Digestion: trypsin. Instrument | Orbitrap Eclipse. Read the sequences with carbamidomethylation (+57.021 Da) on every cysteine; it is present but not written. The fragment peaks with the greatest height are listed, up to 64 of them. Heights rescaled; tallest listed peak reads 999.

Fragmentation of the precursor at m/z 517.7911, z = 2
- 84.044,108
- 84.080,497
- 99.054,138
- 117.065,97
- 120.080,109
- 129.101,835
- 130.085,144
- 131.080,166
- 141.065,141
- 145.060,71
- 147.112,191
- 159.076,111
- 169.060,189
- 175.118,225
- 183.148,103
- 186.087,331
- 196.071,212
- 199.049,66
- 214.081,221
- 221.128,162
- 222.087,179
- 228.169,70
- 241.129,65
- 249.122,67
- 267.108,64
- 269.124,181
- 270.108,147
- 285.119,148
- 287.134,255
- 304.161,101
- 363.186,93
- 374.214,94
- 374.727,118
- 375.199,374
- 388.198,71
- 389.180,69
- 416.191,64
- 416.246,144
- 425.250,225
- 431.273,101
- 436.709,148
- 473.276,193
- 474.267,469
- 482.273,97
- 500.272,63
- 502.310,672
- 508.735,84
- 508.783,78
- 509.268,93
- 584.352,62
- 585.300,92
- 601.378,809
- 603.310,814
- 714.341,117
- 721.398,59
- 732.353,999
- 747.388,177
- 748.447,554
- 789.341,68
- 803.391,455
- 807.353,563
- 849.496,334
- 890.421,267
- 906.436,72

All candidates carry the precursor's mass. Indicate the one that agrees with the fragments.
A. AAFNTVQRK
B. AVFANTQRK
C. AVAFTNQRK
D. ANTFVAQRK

Best fit: D
Matches among the b and y ions: 4 for A, 4 for B, 4 for C and 11 for D.

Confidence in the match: 0.99
Labelled peaks: 84.044 [imm Q-NH3], 84.080 [imm K-NH3], 120.080 [imm F], 129.101 [y1-H2O], 130.085 [y1-NH3], 147.112 [y1], 169.060 [b2-NH3], 186.087 [b2], 221.128 [internal TF-CO], 249.122 [internal TF], 269.124 [b3-H2O], 270.108 [b3-NH3], 287.134 [b3], 374.727 [y6(2+)], 416.191 [b4-H2O], 416.246 [y7-H2O(2+)], 425.250 [y7(2+)], 431.273 [y3], 482.273 [y8(2+)], 502.310 [y4], 508.783 [precursor-H2O(2+)], 584.352 [y5-NH3], 601.378 [y5], 748.447 [y6], 849.496 [y7]